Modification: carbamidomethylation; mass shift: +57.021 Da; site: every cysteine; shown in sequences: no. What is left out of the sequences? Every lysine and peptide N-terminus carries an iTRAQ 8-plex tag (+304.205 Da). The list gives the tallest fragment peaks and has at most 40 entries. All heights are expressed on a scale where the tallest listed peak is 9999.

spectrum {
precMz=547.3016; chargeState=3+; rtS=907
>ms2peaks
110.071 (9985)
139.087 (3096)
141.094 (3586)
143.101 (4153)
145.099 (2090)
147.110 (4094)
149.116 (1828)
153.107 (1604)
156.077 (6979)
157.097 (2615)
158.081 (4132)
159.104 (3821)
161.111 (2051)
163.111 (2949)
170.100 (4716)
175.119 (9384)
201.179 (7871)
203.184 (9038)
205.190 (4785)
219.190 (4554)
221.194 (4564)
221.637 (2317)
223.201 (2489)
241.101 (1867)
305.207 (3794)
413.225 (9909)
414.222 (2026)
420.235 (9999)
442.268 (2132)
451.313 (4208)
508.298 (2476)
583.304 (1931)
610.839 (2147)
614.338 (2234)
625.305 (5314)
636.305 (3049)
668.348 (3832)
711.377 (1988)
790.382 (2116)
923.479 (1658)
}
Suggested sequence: DYKPDTHR
Confidence: very likely, 95%
Molecular formula: C58[13C]14H114N20[15N]2O21
Calculated mass: 1638.8939 Da
Mass error: -6.7 ppm
Share of listed intensity explained: 33%
Bond coverage: 5 of 7
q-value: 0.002
Taxon: Sus scrofa
Precursor neutral mass: 1638.883 Da
Annotated peaks: 110.071 imm. H, 175.119 y1, 413.225 y3, 420.235 b1, 508.298 b3++, 583.304 b2, 610.839 y7++, 614.338 b5++, 625.305 y5

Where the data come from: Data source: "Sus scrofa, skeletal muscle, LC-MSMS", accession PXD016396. The sample comes from Sus scrofa domesticus. Sample details: run type: fraction series; strain: Duroc x Landrace x Large White crossbred; material: longissimus dorsi skeletal muscle; multiplexed diets: control (1.31% lysine), lysine deficiency (0.83% lysine), lysine rescue, pooled reference; fraction: 8. Digestion was done with trypsin. Instrument: Orbitrap Fusion (fragmentation by HCD).